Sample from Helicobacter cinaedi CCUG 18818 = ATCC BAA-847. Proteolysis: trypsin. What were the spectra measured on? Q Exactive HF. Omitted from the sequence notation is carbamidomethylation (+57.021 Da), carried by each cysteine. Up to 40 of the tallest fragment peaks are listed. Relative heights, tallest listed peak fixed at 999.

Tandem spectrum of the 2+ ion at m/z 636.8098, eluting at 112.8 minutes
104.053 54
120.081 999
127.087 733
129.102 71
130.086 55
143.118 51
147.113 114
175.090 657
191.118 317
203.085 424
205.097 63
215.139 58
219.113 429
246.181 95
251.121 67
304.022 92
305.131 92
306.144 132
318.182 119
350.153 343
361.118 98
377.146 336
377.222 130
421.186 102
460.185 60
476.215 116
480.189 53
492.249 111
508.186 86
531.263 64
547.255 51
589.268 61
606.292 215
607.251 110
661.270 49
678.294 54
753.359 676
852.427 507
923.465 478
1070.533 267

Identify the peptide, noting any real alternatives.
AMFAVFNDMVK - 99%

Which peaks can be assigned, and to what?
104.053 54 Imm-M
120.081 999 Imm-F
127.087 733 unknown
129.102 71 y1-H2O
130.086 55 y1-NH3
143.118 51 unknown
147.113 114 y1
175.090 657 a2
191.118 317 internal FA-CO
203.085 424 b2
205.097 63 unknown
215.139 58 unknown
219.113 429 internal FA
246.181 95 y2
251.121 67 unknown
304.022 92 unknown
305.131 92 unknown
306.144 132 unknown
318.182 119 internal FAV
350.153 343 b3
361.118 98 internal NDM
377.146 336 internal FND
377.222 130 y3
421.186 102 b4
460.185 60 internal NDMV
476.215 116 internal VFND
480.189 53 unknown
492.249 111 y4
508.186 86 internal FNDM
531.263 64 unknown
547.255 51 unknown
589.268 61 y5-NH3
606.292 215 y5
607.251 110 unknown
661.270 49 unknown
678.294 54 unknown
753.359 676 y6
852.427 507 y7
923.465 478 y8
1070.533 267 y9